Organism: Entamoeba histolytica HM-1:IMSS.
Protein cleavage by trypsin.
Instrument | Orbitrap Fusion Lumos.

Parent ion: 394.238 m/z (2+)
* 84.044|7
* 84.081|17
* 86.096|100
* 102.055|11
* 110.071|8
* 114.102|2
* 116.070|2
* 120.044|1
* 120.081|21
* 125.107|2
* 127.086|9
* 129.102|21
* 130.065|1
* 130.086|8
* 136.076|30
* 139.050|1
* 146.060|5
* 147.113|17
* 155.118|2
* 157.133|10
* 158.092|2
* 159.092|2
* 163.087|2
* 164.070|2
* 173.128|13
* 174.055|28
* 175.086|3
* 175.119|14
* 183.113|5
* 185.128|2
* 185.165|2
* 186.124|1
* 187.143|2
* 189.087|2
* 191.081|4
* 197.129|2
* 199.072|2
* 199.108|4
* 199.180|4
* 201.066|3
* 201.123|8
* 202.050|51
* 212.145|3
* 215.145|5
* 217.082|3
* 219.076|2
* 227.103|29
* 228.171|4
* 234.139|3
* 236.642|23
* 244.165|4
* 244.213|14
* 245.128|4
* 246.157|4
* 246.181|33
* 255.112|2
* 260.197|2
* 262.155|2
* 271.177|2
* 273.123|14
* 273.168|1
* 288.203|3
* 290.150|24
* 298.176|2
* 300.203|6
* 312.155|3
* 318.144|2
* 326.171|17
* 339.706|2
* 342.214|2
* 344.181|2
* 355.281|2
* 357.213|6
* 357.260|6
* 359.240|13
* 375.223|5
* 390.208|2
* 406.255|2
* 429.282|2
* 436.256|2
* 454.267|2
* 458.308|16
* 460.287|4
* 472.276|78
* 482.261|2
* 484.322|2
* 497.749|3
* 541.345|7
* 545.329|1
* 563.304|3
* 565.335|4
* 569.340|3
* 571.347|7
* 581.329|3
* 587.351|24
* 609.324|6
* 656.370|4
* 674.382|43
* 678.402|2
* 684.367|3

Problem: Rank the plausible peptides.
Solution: LSEVAIR [99%]

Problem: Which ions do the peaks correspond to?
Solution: 84.044 immonium E-H2O; 86.096 immonium L/I; 102.055 immonium E; 158.092 y1-NH3; 173.128 a2; 175.119 y1; 183.113 b2-H2O; 201.123 b2; 271.177 y2-NH3; 288.203 y2; 312.155 b3-H2O; 342.214 y3-NH3; 359.240 y3; 458.308 y4; 482.261 b5-H2O; 569.340 y5-H2O; 587.351 y5; 656.370 y6-H2O; 674.382 y6

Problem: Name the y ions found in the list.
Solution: y1, y2, y3, y4, y5 and y6.

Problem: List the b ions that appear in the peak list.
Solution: b2.

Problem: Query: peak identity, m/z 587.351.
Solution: The m/z 587.351 peak is y5, meaning the last 5 residues (EVAIR), charge 1+.